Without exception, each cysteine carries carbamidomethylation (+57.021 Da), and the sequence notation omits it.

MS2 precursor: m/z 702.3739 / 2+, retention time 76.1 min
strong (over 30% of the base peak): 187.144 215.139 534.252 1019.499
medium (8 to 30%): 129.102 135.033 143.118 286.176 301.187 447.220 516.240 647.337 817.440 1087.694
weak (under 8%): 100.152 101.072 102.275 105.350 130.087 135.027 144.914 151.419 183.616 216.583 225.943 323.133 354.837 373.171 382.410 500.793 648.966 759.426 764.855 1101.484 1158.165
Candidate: TLAVSDGLLSGNEK
P(correct): 0.99
Competing matches: none
Formula: C59H102N16O23
Calculated monoisotopic mass: 1402.7304 Da
Share of listed intensity explained: 68%
Bonds covered: 7 of 13
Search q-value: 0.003
From protein: Keratin, type I cytoskeletal 19 (Krt19, P19001)
Cleavage: one end was not made by the enzyme
What each peak is:
ion	m/z
y1-18	129.102
y1-17	130.087
a2	187.144
b2	215.139
b3	286.176
y3-17	373.171
y4	447.220
y5-18	516.240
y5	534.252
y6	647.337
y8	817.440
y10	1019.499

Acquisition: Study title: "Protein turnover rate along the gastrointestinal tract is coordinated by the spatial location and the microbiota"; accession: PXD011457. Organism: Mus musculus. Conditions of this sample: fraction: SAX fraction pH 11. The protease used was trypsin. Precursor fragmentation: HCD.